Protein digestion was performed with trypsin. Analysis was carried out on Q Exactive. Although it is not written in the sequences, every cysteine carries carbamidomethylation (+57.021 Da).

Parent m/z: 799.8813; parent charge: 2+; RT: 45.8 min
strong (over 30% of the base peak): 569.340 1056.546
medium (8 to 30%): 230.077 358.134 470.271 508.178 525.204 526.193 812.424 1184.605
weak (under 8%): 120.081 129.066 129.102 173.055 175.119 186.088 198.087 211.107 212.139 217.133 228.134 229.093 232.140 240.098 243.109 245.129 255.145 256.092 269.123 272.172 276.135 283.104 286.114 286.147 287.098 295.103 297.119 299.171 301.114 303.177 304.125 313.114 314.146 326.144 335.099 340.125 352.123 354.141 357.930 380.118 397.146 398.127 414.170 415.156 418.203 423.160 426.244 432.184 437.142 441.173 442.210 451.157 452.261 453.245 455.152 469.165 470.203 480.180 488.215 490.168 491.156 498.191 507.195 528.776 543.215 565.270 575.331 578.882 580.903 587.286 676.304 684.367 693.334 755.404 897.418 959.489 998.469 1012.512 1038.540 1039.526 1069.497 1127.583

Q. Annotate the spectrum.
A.
1056.546  y10
569.340  y5
470.271  y4
1184.605  y12
525.204  b7-H2O
812.424  y8
358.134  int(GDGQ)
230.077  b3
526.193  b7-NH3
272.172  y2
287.098  b4
1127.583  y11
175.119  y1
186.088  int(GQ)
684.367  y6
243.109  int(GQG)
959.489  y9
543.215  b7
301.114  int(DGQ)
415.156  b5
528.776  y10^2+
397.146  b5-H2O
398.127  b5-NH3
255.145  y2-NH3
488.215  int(PFGAD)
452.261  y4-H2O
217.133  int(PF-CO)
453.245  y4-NH3
455.152  b6-NH3
755.404  y7
129.066  int(GA)
587.286  int(PFGADV)
1038.540  y10-H2O
173.055  int(GD)
245.129  int(PF)
276.135  int(FGA)
120.081  imm. F
314.146  int(GQGA)
1039.526  y10-NH3

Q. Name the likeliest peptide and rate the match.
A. GGDGQGAPFGADVPTPR
Estimated confidence: high, 99%

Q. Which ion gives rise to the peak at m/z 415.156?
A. m/z: 415.156 | Ion: b5 | Description: the first 5 residues (GGDGQ), charge 1+